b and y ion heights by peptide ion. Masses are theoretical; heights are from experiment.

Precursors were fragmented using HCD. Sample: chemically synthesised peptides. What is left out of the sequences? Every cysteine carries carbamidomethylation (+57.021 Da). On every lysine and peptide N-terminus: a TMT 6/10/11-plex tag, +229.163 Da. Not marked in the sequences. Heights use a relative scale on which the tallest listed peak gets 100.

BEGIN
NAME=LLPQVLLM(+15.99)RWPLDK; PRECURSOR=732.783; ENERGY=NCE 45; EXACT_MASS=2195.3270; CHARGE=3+
m/z                  RelativeIntensity    assignment
--------------------------------------------------------------
343.254              100                  b1+
351.223              3                    y4++
376.276              62                   y1+
456.338              72                   b2+
491.303              17                   y2+
522.314              4                    y6++
553.391              2                    b3+
604.387              9                    y3+
681.450              36                   b4+
701.440              49                   y4+
780.518              25                   b5+
887.519              14                   y5+
893.602              15                   b6+
1006.686             5                    b7+
1303.739             2                    y8+
1821.066             1                    b13+
END

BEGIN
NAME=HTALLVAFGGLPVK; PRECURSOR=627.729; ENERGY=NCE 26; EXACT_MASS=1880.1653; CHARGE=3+
m/z                  RelativeIntensity    assignment
--------------------------------------------------------------
286.702              24                   y3++
326.703              3                    b4++
343.244              2                    y4++
376.276              7                    y1+
383.245              18                   b5++
432.779              28                   b6++
468.297              52                   b7++
475.344              4                    y2+
541.832              13                   b8++
570.342              22                   b9++
572.397              100                  y3+
598.853              44                   b10++
652.398              5                    b4+
655.395              3                    b11++
685.481              3                    y4+
742.502              8                    y5+
765.482              6                    b5+
799.524              10                   y6+
864.550              6                    b6+
935.588              7                    b7+
946.592              3                    y7+
1017.629             2                    y8+
1196.699             4                    b10+
1309.783             3                    b11+
END

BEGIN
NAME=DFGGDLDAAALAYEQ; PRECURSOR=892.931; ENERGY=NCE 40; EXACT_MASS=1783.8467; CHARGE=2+
m/z                  RelativeIntensity    assignment
--------------------------------------------------------------
147.076              23                   y1+
276.119              3                    y2+
345.197              19                   b1+
439.182              1                    y3+
492.266              11                   b2+
549.287              11                   b3+
606.308              12                   b4+
721.335              100                  b5+
834.419              12                   b6+
949.446              71                   b7+
1020.484             27                   b8+
1064.526             1                    y10+
1091.521             26                   b9+
1162.558             19                   b10+
1275.642             3                    b11+
END

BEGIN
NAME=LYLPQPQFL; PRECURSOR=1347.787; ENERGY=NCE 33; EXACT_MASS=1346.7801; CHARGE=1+
m/z                  RelativeIntensity    assignment
--------------------------------------------------------------
343.254              27                   b1+
504.282              44                   y4+
506.318              81                   b2+
619.402              100                  b3+
716.454              6                    b4+
729.393              13                   y6+
842.477              5                    y7+
844.513              43                   b5+
1069.624             7                    b7+
1216.693             2                    b8+
END

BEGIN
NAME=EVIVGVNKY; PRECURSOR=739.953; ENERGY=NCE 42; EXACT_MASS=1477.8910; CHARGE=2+
m/z                  RelativeIntensity    assignment
--------------------------------------------------------------
359.213              100                  b1+
458.281              96                   b2+
539.339              16                   y2+
571.365              74                   b3+
649.416              3                    b8++
653.382              26                   y3+
670.434              28                   b4+
727.455              36                   b5+
752.450              8                    y4+
809.472              31                   y5+
826.524              11                   b6+
908.540              19                   y6+
940.567              6                    b7+
1021.624             8                    y7+
1120.693             5                    y8+
END

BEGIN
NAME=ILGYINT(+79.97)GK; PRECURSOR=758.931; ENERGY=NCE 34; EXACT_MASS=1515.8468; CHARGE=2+
m/z                  RelativeIntensity    assignment
--------------------------------------------------------------
343.254              100                  b1+
376.276              22                   y1+
433.297              68                   y2+
456.338              35                   b2+
513.360              26                   b3+
676.423              33                   b4+
789.507              18                   b5+
841.438              2                    y5+
903.550              10                   b6+
END